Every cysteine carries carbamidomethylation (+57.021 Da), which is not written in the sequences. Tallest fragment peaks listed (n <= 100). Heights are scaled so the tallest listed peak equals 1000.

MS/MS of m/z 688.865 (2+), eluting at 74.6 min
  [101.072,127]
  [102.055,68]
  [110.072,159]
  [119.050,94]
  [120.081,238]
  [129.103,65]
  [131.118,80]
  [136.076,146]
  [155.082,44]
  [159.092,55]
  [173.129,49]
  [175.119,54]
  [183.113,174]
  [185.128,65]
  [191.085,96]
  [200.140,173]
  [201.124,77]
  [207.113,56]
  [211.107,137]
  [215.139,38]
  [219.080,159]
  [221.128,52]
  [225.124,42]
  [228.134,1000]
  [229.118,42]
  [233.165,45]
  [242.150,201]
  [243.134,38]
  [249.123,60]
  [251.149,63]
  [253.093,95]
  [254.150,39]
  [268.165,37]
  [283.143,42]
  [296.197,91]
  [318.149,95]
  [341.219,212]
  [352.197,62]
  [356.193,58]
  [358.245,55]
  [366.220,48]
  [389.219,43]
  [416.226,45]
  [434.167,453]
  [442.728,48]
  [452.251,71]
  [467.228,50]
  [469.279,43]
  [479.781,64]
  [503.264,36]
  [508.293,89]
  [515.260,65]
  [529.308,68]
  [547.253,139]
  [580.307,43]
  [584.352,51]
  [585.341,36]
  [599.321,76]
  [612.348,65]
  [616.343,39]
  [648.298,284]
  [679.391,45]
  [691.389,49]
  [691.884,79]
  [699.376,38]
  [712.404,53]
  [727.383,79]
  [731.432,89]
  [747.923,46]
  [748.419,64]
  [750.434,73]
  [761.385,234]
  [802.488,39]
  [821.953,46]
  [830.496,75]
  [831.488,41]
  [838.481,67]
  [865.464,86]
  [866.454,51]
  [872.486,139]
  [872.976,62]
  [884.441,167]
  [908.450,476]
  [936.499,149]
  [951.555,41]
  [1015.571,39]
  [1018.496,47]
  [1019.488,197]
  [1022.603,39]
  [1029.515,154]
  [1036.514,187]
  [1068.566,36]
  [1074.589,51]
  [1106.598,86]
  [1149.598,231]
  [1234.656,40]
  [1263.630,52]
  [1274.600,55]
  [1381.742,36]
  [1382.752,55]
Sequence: LNLQFLTLHDY
Certainty: 99%
Not ruled out: none
PTMs: none
Formula: C65H97N15O18
Monoisotopic mass: 1375.7136 Da
Cleavages seen: 8 of 10
Species: Homo sapiens
Observed mass: 1375.715 Da
Residues whose order the peaks leave open: H9-Y11
What each peak is: b2 at 228.134; y7 at 908.450; y3 at 434.167; y5 at 648.298; imm. F at 120.081; y6 at 761.385; y9 at 1149.598; b3 at 341.219; int LQ at 242.150; y8-NH3 at 1019.488; y8 at 1036.514; a2 at 200.140; imm. H at 110.072; imm. Y at 136.076; y4 at 547.253; b2-NH3 at 211.107; imm. Q at 101.072; int HD at 253.093; b5-NH3 at 599.321; b4-NH3 at 452.251; int LH at 251.149; int TLH at 352.197; int NLQ at 356.193; b6-NH3 at 712.404; y10 at 1263.630; int TLHD at 467.228; y8-H2O at 1018.496; int LQF at 389.219; b4 at 469.279; b5 at 616.343; int LT at 215.139; int NLQF at 503.264

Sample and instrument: The sample derives from Homo sapiens. Experimental condition: strain: Jurkat; extract: K-GG peptide immunoprecipitation; method: SILAC triple labelling (light/medium/heavy), basic reversed-phase fractionation; fraction: basic reversed-phase fraction 3. Spectra were acquired by HCD fragmentation.